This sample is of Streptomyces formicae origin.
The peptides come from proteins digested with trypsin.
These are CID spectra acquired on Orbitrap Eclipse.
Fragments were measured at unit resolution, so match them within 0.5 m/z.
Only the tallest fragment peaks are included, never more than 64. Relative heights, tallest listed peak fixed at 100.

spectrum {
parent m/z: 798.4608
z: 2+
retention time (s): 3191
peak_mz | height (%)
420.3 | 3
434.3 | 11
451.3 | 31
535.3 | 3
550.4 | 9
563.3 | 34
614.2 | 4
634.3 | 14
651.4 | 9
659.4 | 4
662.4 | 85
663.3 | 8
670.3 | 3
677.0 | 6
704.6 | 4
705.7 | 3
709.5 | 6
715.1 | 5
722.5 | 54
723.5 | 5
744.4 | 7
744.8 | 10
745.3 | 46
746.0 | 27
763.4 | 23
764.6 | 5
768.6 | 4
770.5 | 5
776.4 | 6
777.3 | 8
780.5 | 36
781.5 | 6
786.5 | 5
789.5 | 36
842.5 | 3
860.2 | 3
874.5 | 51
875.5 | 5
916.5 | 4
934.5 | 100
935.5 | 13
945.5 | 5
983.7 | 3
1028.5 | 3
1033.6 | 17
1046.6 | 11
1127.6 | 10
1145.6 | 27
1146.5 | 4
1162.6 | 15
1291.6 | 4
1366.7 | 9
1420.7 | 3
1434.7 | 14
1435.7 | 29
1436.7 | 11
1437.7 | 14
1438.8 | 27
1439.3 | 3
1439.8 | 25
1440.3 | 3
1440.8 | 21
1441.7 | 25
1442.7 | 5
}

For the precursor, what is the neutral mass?
1594.907 Da, found by subtracting 1.00728 from the m/z and multiplying the difference by 2.

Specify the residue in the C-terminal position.
K, that is, lysine.

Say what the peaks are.
b1+ or y1-NH3+ = 434.3 | y1+ = 451.3 | a2+ = 535.3 | y2+ = 550.4 | b2+ = 563.3 | a3+ = 634.3 | y3+ = 651.4 | b3+ = 662.4 | b3+ 13C = 663.3 | y4-H2O+ = 704.6 | y4+ = 722.5 | y4+ 13C = 723.5 | parent-H2O++ = 789.5 | b5+ = 874.5 | b5+ 13C = 875.5 | y6-H2O+ = 916.5 | y6+ = 934.5 | y6+ 13C = 935.5 | b6+ = 945.5 | b7-H2O+ = 1028.5 | y7+ = 1033.6 | b7+ = 1046.6 | b8-H2O+ = 1127.6 | b8+ = 1145.6 | b8+ 13C = 1146.5 | y8+ = 1162.6

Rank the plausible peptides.
(tmtpro)-EEVPDATVK(tmtpro)
How sure: 99%

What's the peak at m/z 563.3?
m/z 563.3 = b2+; the first 2 residues (EE), charge 1+.

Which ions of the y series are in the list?
y1, y2, y3, y4, y6, y7 and y8.

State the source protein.
DUF8017 domain-containing protein (KY5_1024, A0A291Q358), residues 357 to 365.